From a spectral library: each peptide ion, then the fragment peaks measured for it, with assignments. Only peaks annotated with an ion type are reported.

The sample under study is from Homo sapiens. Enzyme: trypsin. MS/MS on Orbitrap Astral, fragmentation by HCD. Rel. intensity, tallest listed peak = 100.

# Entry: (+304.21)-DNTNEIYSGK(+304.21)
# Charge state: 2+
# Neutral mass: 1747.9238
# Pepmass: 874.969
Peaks
216.097,8.2[internal NT] 244.093,7.8[internal NE] 305.215,35.3[cleaved tag] 420.241,71.3[b1] 451.319,41.5[y1] 459.181,6.2[internal NTNE] 508.341,50.0[y2] 534.285,32.4[b2]
595.373,56.4[y3] 607.338,22.7[a3] 635.334,15.9[b3] 721.378,7.9[a4] 749.375,36.1[b4] 758.436,86.3[y4] 850.420,29.6[a5] 861.393,7.9[b5-NH3]
865.959,7.3[parent-H2O++] 866.450,16.0[parent-NH3++] 871.518,40.4[y5] 878.417,100.0[b5] 963.502,14.1[a6] 982.563,5.7[y6-H2O] 991.499,78.6[b6] 1000.564,17.2[y6]
1114.609,13.5[y7] 1136.552,11.3[b7-H2O] 1154.570,39.1[b7] 1215.659,9.1[y8] 1241.594,23.3[b8] 1298.611,8.4[b9]
Estimated confidence: 0.99

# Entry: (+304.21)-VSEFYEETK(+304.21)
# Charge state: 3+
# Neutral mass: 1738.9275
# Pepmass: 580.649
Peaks
120.080,54.1[F immonium] 136.075,100.0[Y immonium] 213.087,4.2[internal ET-H2O] 226.164,2.6[y1++] 231.097,6.0[internal ET] 241.082,4.1[internal EE-H2O] 259.092,4.3[internal EE] 265.119,8.9[internal YE-CO]
267.682,2.4[y2-H2O++] 276.687,4.4[y2++] 293.112,10.8[internal YE] 305.214,11.2[cleaved tag] 376.288,2.9[a1] 404.282,23.3[b1] 422.156,2.3[internal YEE] 451.320,47.0[y1]
473.304,2.8[b2-H2O] 491.315,11.0[b2] 552.366,30.0[y2] 574.645,4.8[parent-H2O+++] 592.363,14.2[a3] 602.343,8.8[b3-H2O] 620.358,76.3[b3] 663.398,10.7[y3-H2O]
681.409,18.9[y3] 739.432,13.1[a4] 767.425,73.5[b4] 792.443,4.4[y4-H2O] 810.455,6.8[y4] 902.498,3.2[a5] 930.486,18.3[b5] 1059.532,3.4[b6]
Estimated confidence: 0.99

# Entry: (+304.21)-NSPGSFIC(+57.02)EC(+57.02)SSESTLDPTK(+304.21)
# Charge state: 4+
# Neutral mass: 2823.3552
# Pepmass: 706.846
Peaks
120.080,58.9[F immonium] 171.076,6.8[internal ST-H2O] 189.087,9.7[internal ST] 272.068,6.6[internal C(+57.02)E-H2O] 274.123,7.5[internal IC(+57.02)] 290.081,10.9[internal C(+57.02)E] 325.215,41.0[y3++] 330.167,6.1[internal TLD]
382.727,14.3[y4++] 419.258,10.6[b1] 450.109,11.6[internal C(+57.02)EC(+57.02)] 451.321,50.0[y1] 488.283,9.3[b2-H2O] 506.289,36.0[b2] 552.367,43.3[y2] 631.410,14.5[y3-H2O]
649.420,100.0[y3] 660.361,7.7[b4] 702.341,16.1[parent-H2O++++] 719.397,9.8[a5] 729.385,28.0[b5-H2O] 747.394,47.6[b5] 764.453,23.4[y4] 866.473,15.6[a6]
876.456,9.1[b6-H2O] 894.466,59.7[b6] 1007.549,29.1[b7]
Estimated confidence: 0.99

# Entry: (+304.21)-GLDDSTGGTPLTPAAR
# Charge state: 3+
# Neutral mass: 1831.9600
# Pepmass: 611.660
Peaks
143.081,14.5[internal AA] 175.119,20.3[y1] 216.098,16.3[internal TGG] 246.156,15.3[y2] 312.192,26.4[internal TPL] 354.217,27.6[y7-H2O++] 362.235,38.2[b1] 397.219,30.4[y4-NH3]
414.246,53.3[y4] 461.754,27.7[y10-H2O++] 475.318,26.9[b2] 515.292,64.2[y5] 590.345,55.1[b3] 605.656,29.4[parent-H2O+++] 628.376,24.1[y6] 705.371,88.8[b4]
725.428,100.0[y7] 922.507,25.0[y10-H2O] 940.518,18.8[y10] 1108.534,21.9[b9]
Estimated confidence: 0.99